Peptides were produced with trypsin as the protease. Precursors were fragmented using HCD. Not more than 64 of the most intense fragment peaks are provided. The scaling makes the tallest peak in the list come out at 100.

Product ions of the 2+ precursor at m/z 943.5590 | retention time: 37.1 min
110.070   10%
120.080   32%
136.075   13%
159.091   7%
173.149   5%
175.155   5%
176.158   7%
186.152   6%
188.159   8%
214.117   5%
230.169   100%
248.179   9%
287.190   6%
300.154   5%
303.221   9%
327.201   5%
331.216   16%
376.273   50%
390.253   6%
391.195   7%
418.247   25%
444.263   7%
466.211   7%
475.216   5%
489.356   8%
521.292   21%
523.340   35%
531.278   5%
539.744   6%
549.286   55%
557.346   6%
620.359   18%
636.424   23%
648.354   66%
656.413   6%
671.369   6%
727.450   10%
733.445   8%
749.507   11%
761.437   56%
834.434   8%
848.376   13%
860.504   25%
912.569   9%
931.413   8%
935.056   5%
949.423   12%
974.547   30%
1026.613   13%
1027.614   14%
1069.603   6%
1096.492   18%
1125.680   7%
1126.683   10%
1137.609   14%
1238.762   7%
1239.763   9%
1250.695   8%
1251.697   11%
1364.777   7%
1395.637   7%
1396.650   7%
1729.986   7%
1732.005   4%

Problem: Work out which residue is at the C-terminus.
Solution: K = lysine.

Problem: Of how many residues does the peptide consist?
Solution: Length: 12 residues.

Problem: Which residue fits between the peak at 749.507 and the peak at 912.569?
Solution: For a gap of 163.062, the match is tyrosine (Y), with residue mass 163.063.

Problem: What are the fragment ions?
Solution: 376.273 y1 | 523.340 y2 | 636.424 y3 | 749.507 y4 | 912.569 y5 | 1026.613 y6 | 1125.680 y7 | 1238.762 y8 | 331.216 b1 | 418.247 b2 | 549.286 b3 | 648.354 b4 | 761.437 b5 | 860.504 b6 | 974.547 b7 | 1137.609 b8 | 1250.695 b9 | 531.278 b3-18 | 303.221 a1 | 390.253 a2 | 521.292 a3 | 620.359 a4 | 733.445 a5 | 214.117 internal-VN | 327.201 internal-LVN | 391.195 internal-NYL | 120.080 immonium F | 136.075 immonium Y | 230.169 intact tag | 1027.614 y6 iso1 | 1126.683 y7 iso1 | 1239.763 y8 iso1 | 1251.697 b9 iso1

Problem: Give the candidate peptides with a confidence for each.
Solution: (+229.16)-TSMVLVNYLLFK(+229.16) - secure

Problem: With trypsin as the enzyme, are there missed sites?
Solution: None.

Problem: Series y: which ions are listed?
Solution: y1, y2, y3, y4, y5, y6, y7 and y8.